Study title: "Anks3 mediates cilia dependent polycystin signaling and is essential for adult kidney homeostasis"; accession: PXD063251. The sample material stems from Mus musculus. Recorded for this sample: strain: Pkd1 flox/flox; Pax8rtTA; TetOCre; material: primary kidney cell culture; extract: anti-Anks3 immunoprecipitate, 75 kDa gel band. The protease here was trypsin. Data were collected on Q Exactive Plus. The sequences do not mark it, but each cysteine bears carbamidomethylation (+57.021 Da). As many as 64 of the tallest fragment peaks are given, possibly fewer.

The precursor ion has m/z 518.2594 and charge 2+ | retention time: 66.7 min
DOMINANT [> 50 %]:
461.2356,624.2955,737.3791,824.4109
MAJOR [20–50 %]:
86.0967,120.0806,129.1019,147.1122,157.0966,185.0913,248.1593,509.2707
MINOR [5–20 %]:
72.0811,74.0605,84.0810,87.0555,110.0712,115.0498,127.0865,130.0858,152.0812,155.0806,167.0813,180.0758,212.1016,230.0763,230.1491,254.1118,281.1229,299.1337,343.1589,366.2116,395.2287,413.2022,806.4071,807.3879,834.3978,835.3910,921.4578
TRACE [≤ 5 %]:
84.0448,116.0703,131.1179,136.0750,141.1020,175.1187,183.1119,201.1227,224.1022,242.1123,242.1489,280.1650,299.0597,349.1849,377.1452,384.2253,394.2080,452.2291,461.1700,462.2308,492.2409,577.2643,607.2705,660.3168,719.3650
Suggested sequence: GGPSLDNFTK, probability 99%
Modified residues: none
Molecular formula: C45H70N12O16
Error: +0.9 ppm
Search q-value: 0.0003
Source protein: Sciellin (Scel, Q9EQG3)
Taxon: Mus musculus
Observed mass: 1034.504 Da
Order taken from the database: none
Identified fragments: 147.1122 (y(1)); 248.1593 (y(2)); 395.2287 (y(3)); 509.2707 (y(4)); 624.2955 (y(5)); 737.3791 (y(6)); 824.4109 (y(7)); 921.4578 (y(8)); 461.2356 (y(8)²⁺); 115.0498 (b(2)); 212.1016 (b(3)); 299.1337 (b(4)); 129.1019 (y(1)-H2O); 130.0858 (y(1)-NH3); 230.1491 (y(2)-H2O); 492.2409 (y(4)-NH3); 607.2705 (y(5)-NH3); 719.3650 (y(6)-H2O); 806.4071 (y(7)-H2O); 807.3879 (y(7)-NH3); 452.2291 (y(8)-H2O²⁺); 281.1229 (b(4)-H2O); 394.2080 (b(5)-H2O); 87.0555 (a(2)); 127.0865 (int. GP-CO); 155.0806 (int. GP); 157.0966 (int. PS-CO); 167.0813 (int. PS-H2O); 183.1119 (int. SL-H2O); 185.0913 (int. PS); 201.1227 (int. SL); 224.1022 (int. GPS-H2O); 230.0763 (int. DN); 242.1123 (int. GPS); 343.1589 (int. LDN); 377.1452 (int. DNF); 413.2022 (int. PSLD); 74.0605 (imm(T)); 84.0810 (imm(K-NH3)); 86.0967 (imm(L/I)); 120.0806 (imm(F))